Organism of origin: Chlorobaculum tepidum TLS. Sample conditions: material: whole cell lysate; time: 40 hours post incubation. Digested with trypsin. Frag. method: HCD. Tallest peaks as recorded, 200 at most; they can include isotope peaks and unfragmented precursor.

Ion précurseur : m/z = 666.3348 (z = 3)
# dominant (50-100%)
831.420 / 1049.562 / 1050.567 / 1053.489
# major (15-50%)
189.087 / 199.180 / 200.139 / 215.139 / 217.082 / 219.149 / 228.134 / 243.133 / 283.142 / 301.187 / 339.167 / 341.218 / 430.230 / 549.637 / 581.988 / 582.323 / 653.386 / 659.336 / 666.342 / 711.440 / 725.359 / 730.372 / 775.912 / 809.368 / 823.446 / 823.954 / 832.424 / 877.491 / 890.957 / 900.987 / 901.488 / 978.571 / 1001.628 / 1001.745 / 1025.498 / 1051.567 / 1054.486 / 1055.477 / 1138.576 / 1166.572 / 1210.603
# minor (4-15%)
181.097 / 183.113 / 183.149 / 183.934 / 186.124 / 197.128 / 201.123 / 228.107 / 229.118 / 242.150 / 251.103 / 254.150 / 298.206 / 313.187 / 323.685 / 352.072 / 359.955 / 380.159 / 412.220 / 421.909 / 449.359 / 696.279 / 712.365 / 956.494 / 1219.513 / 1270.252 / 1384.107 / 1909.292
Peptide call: TDTEINLPFITATQEGPK plus a sodium ion in place of a proton (+21.982 Da), site not determined
How sure: good
Could also be: none
Protein match: Chaperone protein DnaK (dnaK, Q8KEP3)
Position in protein: 270-287
Protein's organism: Chlorobaculum tepidum
Peak assignments: 831.42: y8, 1053.49: b9, 730.37: y7, 301.19: y3, 659.34: y6, 1054.49: b9 M+1, 890.96: y16++, 1025.50: a9, 217.08: b2, 809.37: b7, 1166.57: b10, 189.09: a2, 832.42: y8 M+1, 341.22: internal INL, 1138.58: a10, 430.23: y4, 412.22: y4-H2O, 696.28: b6, 712.37: y7-H2O